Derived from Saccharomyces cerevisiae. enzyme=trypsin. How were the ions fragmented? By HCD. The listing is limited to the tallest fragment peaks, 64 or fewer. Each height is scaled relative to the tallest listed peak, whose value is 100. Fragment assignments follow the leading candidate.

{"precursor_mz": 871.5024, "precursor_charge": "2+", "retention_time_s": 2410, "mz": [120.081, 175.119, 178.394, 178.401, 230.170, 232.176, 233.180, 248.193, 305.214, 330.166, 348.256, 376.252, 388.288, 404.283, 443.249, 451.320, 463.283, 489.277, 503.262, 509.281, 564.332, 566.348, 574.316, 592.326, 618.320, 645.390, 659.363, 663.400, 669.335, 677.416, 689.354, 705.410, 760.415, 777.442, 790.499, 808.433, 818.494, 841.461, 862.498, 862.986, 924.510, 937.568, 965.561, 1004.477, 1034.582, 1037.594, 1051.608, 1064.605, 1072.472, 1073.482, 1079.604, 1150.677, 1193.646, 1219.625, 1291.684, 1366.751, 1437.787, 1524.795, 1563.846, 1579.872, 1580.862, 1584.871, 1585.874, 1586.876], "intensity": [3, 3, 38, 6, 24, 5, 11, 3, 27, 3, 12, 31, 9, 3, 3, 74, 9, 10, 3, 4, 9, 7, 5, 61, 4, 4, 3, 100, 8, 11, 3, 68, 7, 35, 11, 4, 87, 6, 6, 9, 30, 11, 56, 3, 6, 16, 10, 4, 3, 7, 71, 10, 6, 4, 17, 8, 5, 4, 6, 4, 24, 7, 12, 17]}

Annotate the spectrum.
451.320 y1 +K(+304.21), 566.348 y2 +D, 663.400 y3 +P, 777.442 y4 +N, 924.510 y5 +F, 1037.594 y6 +L, 1150.677 y7 +L, 1366.751 y9 +SE, 376.252 b1 +(+304.21)-A, 463.283 b2 +S, 592.326 b3 +E, 705.410 b4 +L, 818.494 b5 +L, 965.561 b6 +F, 1079.604 b7 +N, 1291.684 b9 +PD, 645.390 y3-H2O, 760.415 y4-NH3, 574.316 b3-H2O, 348.256 a1, 564.332 a3, 677.416 a4, 790.499 a5, 937.568 a6, 1051.608 a7, 862.498 precursor-H2O²⁺, 862.986 precursor-NH3²⁺, 330.166 internal SEL, 443.249 internal SELL, 120.081 imm F, 305.214 cleaved tag

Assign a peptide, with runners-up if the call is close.
(+304.21)-ASELLFNPDK(+304.21)
ID confidence: very high, 99%